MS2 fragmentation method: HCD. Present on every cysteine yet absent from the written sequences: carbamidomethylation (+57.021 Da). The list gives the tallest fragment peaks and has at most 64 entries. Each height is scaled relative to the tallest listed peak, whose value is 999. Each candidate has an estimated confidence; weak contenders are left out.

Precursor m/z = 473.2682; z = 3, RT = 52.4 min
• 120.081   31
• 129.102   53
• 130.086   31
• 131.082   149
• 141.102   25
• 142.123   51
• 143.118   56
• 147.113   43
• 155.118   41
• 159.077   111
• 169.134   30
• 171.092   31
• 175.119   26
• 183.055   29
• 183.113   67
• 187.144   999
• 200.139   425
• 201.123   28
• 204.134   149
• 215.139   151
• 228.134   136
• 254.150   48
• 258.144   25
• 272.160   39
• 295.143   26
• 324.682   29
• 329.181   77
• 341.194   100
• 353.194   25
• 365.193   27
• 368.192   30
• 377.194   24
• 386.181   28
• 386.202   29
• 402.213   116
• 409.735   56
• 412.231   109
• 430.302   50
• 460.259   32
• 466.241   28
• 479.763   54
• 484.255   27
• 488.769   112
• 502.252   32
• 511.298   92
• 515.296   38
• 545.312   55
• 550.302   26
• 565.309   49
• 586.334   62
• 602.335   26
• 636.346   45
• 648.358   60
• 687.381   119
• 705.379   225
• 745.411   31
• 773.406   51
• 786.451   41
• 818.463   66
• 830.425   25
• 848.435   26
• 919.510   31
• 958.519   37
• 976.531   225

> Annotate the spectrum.
147.113 -> y1 +K, 204.134 -> y2 +G, 341.194 -> y3 +H, 412.231 -> y4 +A, 511.298 -> y5 +V, 648.358 -> y6 +H, 324.682 -> y6^2+, 705.379 -> y7 +G, 353.194 -> y7^2+, 818.463 -> y8 +I, 409.735 -> y8^2+, 919.510 -> y9 +T, 460.259 -> y9^2+, 976.531 -> y10 +G, 488.769 -> y10^2+, 545.312 -> y11^2+ +I, 602.335 -> y12^2+ +N, 215.139 -> b2 +TI, 329.181 -> b3 +N, 636.346 -> b13^2+, 129.102 -> y1-H2O, 130.086 -> y1-NH3, 958.519 -> y10-H2O, 479.763 -> y10-H2O^2+, 187.144 -> a2, 131.082 -> internal GT-CO, 159.077 -> internal GT, 200.139 -> internal IN-CO, 228.134 -> internal IN, 254.150 -> internal IGT-H2O, 272.160 -> internal IGT, 365.193 -> internal GHVA, 386.202 -> internal NIGT

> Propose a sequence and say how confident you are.
TINIGTIGHVAHGK, 0.99

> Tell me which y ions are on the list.
y1, y2, y3, y4, y5, y6, y7, y8, y9, y10, y11 and y12.

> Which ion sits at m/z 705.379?
The signal at m/z 705.379 is annotated y7: the last 7 residues (GHVAHGK), charge 1+.

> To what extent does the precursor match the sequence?
A theoretical m/z of 473.2685 puts the error at -0.7 ppm.

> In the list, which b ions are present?
b2, b3 and b13.